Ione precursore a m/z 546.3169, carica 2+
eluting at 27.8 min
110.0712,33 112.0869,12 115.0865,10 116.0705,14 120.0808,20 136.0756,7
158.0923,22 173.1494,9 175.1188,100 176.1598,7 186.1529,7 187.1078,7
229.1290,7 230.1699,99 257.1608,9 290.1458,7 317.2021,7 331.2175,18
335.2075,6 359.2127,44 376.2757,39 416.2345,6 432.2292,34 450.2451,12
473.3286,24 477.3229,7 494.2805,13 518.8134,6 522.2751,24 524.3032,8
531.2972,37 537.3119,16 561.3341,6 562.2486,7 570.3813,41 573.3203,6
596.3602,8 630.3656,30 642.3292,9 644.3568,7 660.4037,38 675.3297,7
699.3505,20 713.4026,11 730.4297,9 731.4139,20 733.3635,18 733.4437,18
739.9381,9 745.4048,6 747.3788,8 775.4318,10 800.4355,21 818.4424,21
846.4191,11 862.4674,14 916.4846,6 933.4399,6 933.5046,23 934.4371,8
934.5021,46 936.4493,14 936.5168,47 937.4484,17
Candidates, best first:
- [TMT6plex]-SDVVTSVR: firm, 99%
Mods: a TMT 6/10/11-plex tag on the N-terminus
Calculated monoisotopic mass: 1090.6185 Da
Precursor error: +0.7 ppm
Share of listed intensity explained: 41%
From protein: Ornithine aminotransferase, mitochondrial (Oat, P29758)
Location: 365-372
Precursor neutral mass: 1090.619 Da
Peptide ends: one end was not made by the enzyme
Order not shown by the fragments: none
Fragment annotation:
112.0869,R-NH3 immonium
158.0923,y1-NH3+
175.1188,y1+
230.1699,whole tag
257.1608,y2-NH3+
317.2021,b1+
432.2292,b2+
531.2972,b3+
537.3119,prec-H2O++
561.3341,y5+
630.3656,b4+
660.4037,y6+
713.4026,b5-H2O+
731.4139,b5+
775.4318,y7+
800.4355,b6-H2O+
818.4424,b6+

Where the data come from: The sample was taken from Mus musculus. The digesting enzyme was trypsin. Fragmentation was carried out by HCD, with Orbitrap Exploris 240 as the instrument.